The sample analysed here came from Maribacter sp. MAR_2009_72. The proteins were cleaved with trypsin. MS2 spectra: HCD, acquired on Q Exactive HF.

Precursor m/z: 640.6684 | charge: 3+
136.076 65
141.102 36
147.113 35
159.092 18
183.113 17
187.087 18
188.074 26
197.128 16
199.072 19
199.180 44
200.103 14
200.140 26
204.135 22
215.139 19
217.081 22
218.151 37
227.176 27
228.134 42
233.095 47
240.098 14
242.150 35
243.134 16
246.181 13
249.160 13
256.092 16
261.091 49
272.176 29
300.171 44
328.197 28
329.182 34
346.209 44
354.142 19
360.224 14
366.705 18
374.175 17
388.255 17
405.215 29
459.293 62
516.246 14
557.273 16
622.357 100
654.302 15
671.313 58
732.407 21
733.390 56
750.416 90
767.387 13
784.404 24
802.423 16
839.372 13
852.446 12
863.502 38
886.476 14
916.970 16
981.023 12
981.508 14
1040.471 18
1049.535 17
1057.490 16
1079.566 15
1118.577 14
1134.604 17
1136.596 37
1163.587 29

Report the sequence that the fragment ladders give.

A neutral mass of 1918.983 Da follows from the precursor at m/z 640.6684 with charge 3+.

Here is the y series, read from the C-terminus and starting from water plus a proton (19.018):
y1 147.113: +128.095 = K
y2 218.151: +71.038 = A
y3 346.209: +128.058 = Q
y4 459.293: +113.084 = L/I
y5 622.357: +163.064 = Y
y6 750.416: +128.059 = Q
y7 863.502: +113.086 = L/I
y9 1079.566: +216.064 = a gap (could be D + T, or E + S, in either order)
y10 1136.596: +57.030 = G
Whole peptide (MH+) minus the last y ion: 783.39 = an unresolved gap

b-ion ladder, read starting at the N-terminus, from a single proton (1.007):
b2 300.171: +299.164 = a gap (could be L/I + W, in either order)
b4 557.273: +257.102 = a gap (could be A + W, or E + Q, in either order)
b5 671.313: +114.040 = N
b6 784.404: +113.091 = L/I
b(n) 1057.490: +273.086 = an unresolved gap

Together the steps give [299.164][257.102]NLG[216.064]LQYLQAK, with each open stretch written as its mass. Leu and Ile weigh the same, so both are written L.

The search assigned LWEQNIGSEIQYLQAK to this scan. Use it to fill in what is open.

LW weighs 299.163, for the gap of 299.164.
EQ weighs 257.101, for the gap of 257.102.
SE weighs 216.075, for the gap of 216.064.
Its calculated mass is 1918.979 Da, and the precursor gives 1918.983.

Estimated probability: 0.99
What each peak is: 136.076 (imm. Y), 147.113 (y1), 159.092 (imm. W), 199.072 (internal SE-H2O), 200.103 (internal QA), 200.140 (y2-H2O), 215.139 (internal EI-CO), 217.081 (internal SE), 218.151 (y2), 228.134 (internal NI), 242.150 (internal IQ), 243.134 (internal EI), 272.176 (a2), 300.171 (b2), 328.197 (y3-H2O), 329.182 (y3-NH3), 346.209 (y3), 405.215 (internal IQY), 459.293 (y4), 557.273 (b4), 622.357 (y5), 671.313 (b5), 733.390 (y6-NH3), 750.416 (y6), 784.404 (b6), 863.502 (y7), 1040.471 (b9-NH3), 1057.490 (b9), 1079.566 (y9), 1118.577 (y10-H2O), 1136.596 (y10)